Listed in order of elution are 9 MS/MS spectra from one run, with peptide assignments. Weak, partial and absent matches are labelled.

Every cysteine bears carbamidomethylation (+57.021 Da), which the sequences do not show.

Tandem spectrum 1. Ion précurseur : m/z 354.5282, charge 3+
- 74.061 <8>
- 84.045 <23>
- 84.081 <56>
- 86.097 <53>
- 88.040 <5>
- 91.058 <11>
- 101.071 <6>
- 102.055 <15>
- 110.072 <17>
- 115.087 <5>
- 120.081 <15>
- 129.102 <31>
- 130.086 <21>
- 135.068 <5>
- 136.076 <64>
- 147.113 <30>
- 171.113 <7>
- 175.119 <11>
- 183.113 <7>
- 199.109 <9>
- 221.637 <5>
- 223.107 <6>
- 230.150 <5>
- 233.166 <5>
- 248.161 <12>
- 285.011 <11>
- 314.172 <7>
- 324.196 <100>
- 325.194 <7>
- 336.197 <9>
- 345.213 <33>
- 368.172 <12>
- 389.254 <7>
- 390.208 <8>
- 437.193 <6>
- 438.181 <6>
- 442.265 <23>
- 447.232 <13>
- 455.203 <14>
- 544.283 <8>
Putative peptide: KFLEPGSQR (80%)
Ions assigned:
* 175.119 = y1
* 390.208 = y3
* 447.232 = y4
* 544.283 = y5
* 389.254 = b3
* 84.045 = E-H2O immonium
* 84.081 = K-NH3 immonium
* 86.097 = L/I immonium
* 101.071 = Q immonium
* 102.055 = E immonium
* 120.081 = F immonium

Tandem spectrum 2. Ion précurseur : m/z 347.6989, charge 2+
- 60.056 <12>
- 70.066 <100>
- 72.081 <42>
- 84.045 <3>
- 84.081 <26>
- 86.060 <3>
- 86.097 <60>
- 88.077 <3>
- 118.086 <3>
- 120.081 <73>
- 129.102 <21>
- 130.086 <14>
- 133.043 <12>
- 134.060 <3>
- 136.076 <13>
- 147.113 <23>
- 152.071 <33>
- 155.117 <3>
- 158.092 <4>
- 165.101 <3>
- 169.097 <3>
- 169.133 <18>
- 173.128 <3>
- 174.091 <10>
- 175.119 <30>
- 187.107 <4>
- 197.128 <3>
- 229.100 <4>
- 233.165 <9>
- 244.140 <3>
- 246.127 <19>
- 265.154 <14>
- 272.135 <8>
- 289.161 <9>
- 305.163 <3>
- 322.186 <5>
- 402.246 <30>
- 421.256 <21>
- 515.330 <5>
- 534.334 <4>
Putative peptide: no peptide assigned

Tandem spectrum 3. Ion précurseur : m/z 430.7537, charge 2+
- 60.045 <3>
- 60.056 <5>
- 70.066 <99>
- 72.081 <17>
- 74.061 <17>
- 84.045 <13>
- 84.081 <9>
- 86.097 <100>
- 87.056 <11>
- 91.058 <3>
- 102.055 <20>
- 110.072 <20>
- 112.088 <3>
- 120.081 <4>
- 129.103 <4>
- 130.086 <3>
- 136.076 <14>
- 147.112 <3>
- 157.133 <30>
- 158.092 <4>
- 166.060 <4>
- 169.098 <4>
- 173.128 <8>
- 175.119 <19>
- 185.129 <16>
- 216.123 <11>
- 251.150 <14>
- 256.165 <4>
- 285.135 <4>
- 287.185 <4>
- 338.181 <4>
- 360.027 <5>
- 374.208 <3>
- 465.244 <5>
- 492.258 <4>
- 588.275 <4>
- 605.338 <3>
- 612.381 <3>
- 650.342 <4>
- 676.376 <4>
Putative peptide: ALALAM[Oxidation]VR (45%)
Ions assigned:
* 175.119 = y1
* 492.258 = y4
* 605.338 = y5
* 676.376 = y6
* 185.129 = b2
* 256.165 = b3
* 158.092 = y1-NH3
* 612.381 = y6-CH4SO
* 157.133 = a2
* 72.081 = V immonium
* 86.097 = L/I immonium
* 112.088 = R-NH3 immonium

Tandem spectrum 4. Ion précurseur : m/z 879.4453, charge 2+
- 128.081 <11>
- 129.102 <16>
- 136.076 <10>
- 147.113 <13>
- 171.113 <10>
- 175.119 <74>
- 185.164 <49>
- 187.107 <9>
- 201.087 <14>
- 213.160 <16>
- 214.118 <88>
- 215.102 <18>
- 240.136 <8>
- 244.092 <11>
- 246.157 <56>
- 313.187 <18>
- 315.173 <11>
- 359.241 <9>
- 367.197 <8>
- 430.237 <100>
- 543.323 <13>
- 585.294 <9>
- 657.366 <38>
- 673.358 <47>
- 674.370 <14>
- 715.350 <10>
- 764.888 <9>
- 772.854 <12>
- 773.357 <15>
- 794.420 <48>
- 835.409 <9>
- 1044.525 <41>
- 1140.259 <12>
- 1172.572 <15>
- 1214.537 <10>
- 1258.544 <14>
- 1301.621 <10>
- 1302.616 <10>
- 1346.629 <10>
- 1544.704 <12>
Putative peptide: unidentified

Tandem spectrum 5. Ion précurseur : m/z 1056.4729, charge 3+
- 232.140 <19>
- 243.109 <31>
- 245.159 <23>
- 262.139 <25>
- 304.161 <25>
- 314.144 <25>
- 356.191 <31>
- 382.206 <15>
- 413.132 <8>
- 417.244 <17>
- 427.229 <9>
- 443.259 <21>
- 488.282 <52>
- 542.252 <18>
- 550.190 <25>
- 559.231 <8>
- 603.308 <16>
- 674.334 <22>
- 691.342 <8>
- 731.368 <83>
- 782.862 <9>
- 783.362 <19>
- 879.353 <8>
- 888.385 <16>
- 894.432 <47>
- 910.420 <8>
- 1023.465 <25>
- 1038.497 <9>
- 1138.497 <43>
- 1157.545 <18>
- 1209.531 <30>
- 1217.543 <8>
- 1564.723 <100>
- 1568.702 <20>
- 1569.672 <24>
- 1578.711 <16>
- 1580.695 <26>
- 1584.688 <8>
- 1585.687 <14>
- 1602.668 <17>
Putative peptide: no confident match

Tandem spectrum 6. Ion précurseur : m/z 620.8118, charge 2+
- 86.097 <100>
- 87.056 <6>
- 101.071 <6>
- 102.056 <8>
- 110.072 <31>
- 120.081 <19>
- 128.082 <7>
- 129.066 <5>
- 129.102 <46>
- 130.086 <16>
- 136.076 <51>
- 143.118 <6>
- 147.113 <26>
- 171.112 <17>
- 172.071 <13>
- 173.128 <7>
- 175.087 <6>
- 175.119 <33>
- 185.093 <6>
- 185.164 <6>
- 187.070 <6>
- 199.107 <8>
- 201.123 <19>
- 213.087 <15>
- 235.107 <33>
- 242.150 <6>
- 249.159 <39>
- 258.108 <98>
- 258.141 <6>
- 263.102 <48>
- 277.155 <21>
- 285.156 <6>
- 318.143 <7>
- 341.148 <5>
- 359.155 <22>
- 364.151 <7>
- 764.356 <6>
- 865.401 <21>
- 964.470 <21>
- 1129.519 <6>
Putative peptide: YIVTCAVMQR (75%)
Ions assigned:
* 175.119 = y1
* 764.356 = y6
* 865.401 = y7
* 964.470 = y8
* 277.155 = b2
* 249.159 = a2
* 86.097 = L/I immonium
* 101.071 = Q immonium
* 136.076 = Y immonium

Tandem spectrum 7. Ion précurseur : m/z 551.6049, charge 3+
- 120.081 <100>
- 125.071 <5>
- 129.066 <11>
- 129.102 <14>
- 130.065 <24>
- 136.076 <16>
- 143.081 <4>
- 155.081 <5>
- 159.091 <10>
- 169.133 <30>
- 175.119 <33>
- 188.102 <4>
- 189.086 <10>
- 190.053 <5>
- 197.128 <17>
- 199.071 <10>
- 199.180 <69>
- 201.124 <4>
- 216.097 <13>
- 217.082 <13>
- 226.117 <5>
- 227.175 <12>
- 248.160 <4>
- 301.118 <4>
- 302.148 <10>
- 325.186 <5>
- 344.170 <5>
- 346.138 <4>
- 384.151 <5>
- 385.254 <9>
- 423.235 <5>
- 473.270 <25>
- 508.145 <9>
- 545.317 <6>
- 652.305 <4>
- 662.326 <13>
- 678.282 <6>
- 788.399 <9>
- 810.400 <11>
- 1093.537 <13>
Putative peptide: DTFPVPWQCHPLR (85%)
PTMs: only the fixed ones | Chemical formula: C76H109N21O19S | Precursor mass error: -0.0 ppm | Explained intensity: 38% | Organism: Taeniopygia guttata
Ions assigned:
* 175.119 = y1
* 385.254 = y3
* 810.400 = y6
* 1093.537 = y8
* 217.082 = b2
* 199.071 = b2-H2O
* 346.138 = b3-H2O
* 189.086 = a2
* 120.081 = F immonium
* 159.091 = W immonium

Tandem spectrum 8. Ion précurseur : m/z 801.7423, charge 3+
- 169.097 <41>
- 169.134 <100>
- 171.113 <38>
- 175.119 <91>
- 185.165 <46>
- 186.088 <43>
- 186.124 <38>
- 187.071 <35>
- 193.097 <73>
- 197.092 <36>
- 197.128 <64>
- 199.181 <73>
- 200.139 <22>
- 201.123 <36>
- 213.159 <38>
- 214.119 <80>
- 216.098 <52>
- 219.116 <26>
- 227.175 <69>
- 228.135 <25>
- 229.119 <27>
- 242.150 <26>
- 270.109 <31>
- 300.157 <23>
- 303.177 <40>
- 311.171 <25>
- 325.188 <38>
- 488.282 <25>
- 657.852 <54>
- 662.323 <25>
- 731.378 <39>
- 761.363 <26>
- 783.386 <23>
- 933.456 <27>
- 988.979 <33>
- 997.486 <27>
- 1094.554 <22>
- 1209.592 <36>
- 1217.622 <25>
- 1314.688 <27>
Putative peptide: VNPVQGITAQWDFDKNEWKK (90%)
PTMs: none | Chemical formula: C110H163N29O32 | Precursor mass error: +1.3 ppm | Explained intensity: 22% | Organism: Taeniopygia guttata
Ions assigned:
* 1094.554 = y8
* 1209.592 = y9
* 933.456 = y15++
* 997.486 = y16++
* 214.119 = b2
* 311.171 = b3
* 988.979 = y16-NH3++
* 197.092 = b2-NH3
* 186.124 = a2
* 325.188 = int PVQ

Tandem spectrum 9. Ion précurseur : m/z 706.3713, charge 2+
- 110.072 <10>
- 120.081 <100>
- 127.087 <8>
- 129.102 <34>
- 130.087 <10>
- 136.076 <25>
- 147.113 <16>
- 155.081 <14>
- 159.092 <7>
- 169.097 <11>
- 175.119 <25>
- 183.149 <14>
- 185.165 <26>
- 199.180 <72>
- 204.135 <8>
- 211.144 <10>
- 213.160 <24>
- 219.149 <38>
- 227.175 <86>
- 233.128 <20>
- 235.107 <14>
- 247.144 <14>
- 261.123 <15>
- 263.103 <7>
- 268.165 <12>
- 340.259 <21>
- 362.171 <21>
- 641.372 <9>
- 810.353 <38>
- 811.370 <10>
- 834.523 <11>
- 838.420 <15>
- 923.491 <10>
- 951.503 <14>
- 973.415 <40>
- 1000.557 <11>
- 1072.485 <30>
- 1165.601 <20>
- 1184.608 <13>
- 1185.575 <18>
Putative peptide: FVDVLTNWYVR (80%)
Ions assigned:
* 175.119 = y1
* 838.420 = y6
* 951.503 = y7
* 1165.601 = y9
* 247.144 = b2
* 362.171 = b3
* 219.149 = a2
* 120.081 = F immonium
* 136.076 = Y immonium
* 159.092 = W immonium

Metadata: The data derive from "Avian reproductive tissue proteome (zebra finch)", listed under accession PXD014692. organism=Taeniopygia guttata. Sample details: run type: fraction series; extract: RIPA buffer protein extract, SDS-PAGE in-gel tryptic digest. Digestion: trypsin. The instrument was Q Exactive, and the fragmentation method was HCD.